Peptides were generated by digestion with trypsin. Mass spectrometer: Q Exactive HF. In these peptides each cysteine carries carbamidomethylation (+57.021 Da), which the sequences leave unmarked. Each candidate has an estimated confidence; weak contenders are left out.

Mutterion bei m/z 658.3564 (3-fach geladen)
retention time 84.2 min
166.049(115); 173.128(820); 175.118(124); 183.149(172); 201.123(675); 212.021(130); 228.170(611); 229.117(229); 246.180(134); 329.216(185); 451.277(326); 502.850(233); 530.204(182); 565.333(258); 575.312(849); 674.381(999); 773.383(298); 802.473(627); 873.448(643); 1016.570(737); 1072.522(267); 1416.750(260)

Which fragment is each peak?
[(246.180, "y2"), (575.312, "y6"), (674.381, "y7"), (802.473, "y8"), (451.277, "y9(2+)"), (1016.570, "y10"), (565.333, "y11(2+)"), (1416.750, "y14"), (773.383, "y15(2+)"), (873.448, "y17(2+)"), (228.170, "b2"), (329.216, "b3"), (1072.522, "b10"), (173.128, "TV-CO internal"), (201.123, "TV internal"), (229.117, "VE internal")]

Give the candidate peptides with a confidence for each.
VKTVEGDDIDVKVSNAGVK
Match confidence: near certain